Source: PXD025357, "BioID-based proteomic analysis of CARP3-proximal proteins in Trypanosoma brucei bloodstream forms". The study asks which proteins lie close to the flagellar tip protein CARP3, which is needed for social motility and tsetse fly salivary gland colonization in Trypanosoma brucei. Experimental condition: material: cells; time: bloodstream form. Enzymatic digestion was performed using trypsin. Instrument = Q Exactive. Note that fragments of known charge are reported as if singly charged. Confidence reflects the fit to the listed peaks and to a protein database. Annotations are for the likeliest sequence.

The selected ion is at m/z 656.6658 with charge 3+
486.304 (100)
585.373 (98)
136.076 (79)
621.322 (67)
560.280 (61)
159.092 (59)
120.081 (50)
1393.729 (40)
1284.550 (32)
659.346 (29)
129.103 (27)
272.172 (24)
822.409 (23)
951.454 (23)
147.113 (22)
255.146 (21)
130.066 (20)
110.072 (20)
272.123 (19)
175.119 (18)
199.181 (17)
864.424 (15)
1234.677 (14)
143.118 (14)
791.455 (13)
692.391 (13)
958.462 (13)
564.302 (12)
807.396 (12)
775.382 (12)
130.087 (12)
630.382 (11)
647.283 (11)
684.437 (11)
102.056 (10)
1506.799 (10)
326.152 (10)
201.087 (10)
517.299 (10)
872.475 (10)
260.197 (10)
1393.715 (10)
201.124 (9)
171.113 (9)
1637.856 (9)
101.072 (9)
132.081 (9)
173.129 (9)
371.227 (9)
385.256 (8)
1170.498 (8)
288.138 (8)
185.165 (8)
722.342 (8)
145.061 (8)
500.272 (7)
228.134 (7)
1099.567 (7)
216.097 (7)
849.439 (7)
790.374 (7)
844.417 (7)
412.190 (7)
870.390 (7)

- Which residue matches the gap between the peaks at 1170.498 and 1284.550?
  The gap is 114.052, which matches asparagine (N), residue mass 114.043.

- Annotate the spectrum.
  175.119 is y1 +R | 272.172 is y2 +P | 385.256 is y3 +I | 486.304 is y4 +T | 585.373 is y5 +V | 684.437 is y6 +V | 1099.567 is y10 | 272.123 is b3 +GDV | 722.342 is b7 | 1170.498 is b11 | 1284.550 is b12 +N | 255.146 is y2-17 | 145.061 is a2 | 102.056 is immonium E | 110.072 is immonium H | 120.081 is immonium F

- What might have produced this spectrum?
  GDVLEAHFEDGNVVTIPR
Confidence: 0.99

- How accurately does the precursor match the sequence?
  Compared with the calculated m/z (656.6656), the error amounts to +0.4 ppm.